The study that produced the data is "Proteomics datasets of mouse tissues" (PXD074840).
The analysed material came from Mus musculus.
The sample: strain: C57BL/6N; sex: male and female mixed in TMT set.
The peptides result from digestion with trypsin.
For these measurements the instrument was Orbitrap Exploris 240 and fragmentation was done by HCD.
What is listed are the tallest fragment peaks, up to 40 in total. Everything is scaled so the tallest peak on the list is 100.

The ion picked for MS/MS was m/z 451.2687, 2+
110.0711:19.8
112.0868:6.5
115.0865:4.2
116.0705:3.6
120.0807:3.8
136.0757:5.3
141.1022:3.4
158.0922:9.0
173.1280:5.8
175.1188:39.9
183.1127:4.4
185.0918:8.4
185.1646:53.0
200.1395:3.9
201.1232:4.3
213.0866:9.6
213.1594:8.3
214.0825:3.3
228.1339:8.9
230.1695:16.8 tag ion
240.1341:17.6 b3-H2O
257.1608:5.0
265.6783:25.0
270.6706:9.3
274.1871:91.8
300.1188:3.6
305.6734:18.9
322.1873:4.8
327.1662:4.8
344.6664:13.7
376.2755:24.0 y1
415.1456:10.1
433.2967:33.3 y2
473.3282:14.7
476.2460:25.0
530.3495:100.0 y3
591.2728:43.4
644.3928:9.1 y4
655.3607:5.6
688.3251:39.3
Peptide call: GSLNPGK(tmt)
Estimated probability: 98%
Molecular formula: C36[13C]4H69N10[15N]O12
Calculated mass: 900.5232 Da
Matched intensity: 28%
Backbone bonds with an ion: 4 of 6
Measured neutral mass: 900.523 Da